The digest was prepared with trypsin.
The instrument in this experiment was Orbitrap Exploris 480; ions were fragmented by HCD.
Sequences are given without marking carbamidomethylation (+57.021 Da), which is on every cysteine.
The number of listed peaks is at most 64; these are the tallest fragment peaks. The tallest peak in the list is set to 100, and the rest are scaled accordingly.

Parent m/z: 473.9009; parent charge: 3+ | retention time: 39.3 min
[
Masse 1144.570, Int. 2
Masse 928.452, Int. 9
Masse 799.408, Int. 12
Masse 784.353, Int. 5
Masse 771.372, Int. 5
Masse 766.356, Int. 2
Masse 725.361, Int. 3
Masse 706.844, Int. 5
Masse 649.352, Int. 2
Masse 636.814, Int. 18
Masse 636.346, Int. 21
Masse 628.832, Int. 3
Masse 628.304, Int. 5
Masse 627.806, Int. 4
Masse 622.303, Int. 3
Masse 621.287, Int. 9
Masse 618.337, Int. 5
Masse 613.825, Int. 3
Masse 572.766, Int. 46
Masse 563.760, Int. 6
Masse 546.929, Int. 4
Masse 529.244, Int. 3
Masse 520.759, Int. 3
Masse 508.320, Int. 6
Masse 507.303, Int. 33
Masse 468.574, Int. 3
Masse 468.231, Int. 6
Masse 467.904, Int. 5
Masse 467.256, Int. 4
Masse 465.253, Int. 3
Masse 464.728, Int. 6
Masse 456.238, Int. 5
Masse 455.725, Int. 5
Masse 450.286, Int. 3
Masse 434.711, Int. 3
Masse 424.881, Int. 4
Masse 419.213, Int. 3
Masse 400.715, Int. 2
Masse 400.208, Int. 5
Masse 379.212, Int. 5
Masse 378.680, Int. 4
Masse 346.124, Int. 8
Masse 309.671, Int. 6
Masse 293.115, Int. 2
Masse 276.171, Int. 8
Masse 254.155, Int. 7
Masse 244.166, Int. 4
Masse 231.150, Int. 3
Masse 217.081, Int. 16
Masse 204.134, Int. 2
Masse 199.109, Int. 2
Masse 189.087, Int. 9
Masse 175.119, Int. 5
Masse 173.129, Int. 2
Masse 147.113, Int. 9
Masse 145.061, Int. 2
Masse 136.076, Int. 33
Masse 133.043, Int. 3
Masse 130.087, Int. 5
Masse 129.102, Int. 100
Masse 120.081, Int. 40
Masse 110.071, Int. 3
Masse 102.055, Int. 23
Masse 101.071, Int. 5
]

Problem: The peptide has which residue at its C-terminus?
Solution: K, lysine.

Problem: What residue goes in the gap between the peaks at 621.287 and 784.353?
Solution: gap=163.066; residue=tyrosine (Y); residue mass=163.063

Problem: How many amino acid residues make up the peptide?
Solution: Number of residues: 11.

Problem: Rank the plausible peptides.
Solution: FKSEEYEGFRK (prob. 99%)

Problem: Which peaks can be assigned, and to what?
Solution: 147.11 -> y1+; 450.29 -> y3+; 507.30 -> y4+; 254.16 -> y4++; 636.35 -> y5+; 799.41 -> y6+; 400.21 -> y6++; 928.45 -> y7+; 464.73 -> y7++; 572.77 -> y9++; 636.81 -> y10++; 424.88 -> y10+++; 276.17 -> b2+; 621.29 -> b5+; 784.35 -> b6+; 129.10 -> y1-H2O+; 130.09 -> y1-NH3+; 618.34 -> y5-H2O+; 309.67 -> y5-H2O++; 455.73 -> y7-H2O++; 563.76 -> y9-H2O++; 627.81 -> y10-H2O++; 628.30 -> y10-NH3++; 189.09 -> SE-CO internal; 217.08 -> SE internal; 293.12 -> EY internal; 346.12 -> SEE internal; 102.06 -> E immonium; 120.08 -> F immonium; 136.08 -> Y immonium